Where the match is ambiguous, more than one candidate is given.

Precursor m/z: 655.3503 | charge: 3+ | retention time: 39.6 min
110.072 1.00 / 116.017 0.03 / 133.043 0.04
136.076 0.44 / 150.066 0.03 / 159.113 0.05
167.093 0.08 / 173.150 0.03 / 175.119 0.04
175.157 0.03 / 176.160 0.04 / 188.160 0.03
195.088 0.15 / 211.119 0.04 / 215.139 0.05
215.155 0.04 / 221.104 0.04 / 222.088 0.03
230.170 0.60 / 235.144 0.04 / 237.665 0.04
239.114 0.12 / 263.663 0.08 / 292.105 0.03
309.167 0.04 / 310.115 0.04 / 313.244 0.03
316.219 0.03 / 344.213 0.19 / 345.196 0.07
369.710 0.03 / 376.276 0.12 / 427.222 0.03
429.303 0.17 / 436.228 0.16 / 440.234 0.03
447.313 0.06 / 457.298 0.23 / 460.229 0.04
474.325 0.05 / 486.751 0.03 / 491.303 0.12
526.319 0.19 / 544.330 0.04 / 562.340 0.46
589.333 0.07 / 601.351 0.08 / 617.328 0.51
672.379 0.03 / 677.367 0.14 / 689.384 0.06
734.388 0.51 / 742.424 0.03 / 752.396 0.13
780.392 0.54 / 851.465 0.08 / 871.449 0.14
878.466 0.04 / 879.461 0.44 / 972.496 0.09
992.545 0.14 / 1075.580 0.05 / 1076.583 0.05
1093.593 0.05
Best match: (+229.16)-NIC(+57.02)YVITHGDAK(+229.16)D [confident, 99%]
Monoisotopic mass: 1963.0239 Da; Precursor error: +2.6 ppm; Backbone bonds with an ion: 11 of 12; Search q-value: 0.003; Precursor neutral mass: 1963.029 Da; Cleavage: one end was not made by the enzyme
Fragment matches: 110.07 is H immonium, 230.17 is cleaved tag, 780.39 is b4, 617.33 is b3, 734.39 is y5, 562.34 is y3, 879.46 is b5, 136.08 is Y immonium, 457.30 is b2, 344.21 is b1, 429.30 is a2, 436.23 is y6^2, 195.09 is int(HG), 677.37 is y4, 992.55 is b6, 871.45 is y6, 752.40 is a4, 491.30 is y2, 239.11 is int(TH), 972.50 is y7, 851.47 is a5, 601.35 is int(GDAK(+229.16)), 167.09 is int(HG-CO), 589.33 is a3, 1093.59 is b7, 1076.58 is b7-H2O iso1, 1075.58 is b7-H2O, 215.14 is int(IT), 310.12 is int(HGD), 544.33 is y3-H2O, 133.04 is C(cam) immonium, 221.10 is int(TH-H2O), 211.12 is int(TH-CO), 486.75 is y7^2, 316.22 is a1, 427.22 is y6-H2O^2

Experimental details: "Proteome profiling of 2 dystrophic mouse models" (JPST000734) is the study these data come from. Organism(s): Mus musculus. The proteins were cleaved with trypsin. Instrument and fragmentation method: Q Exactive, HCD.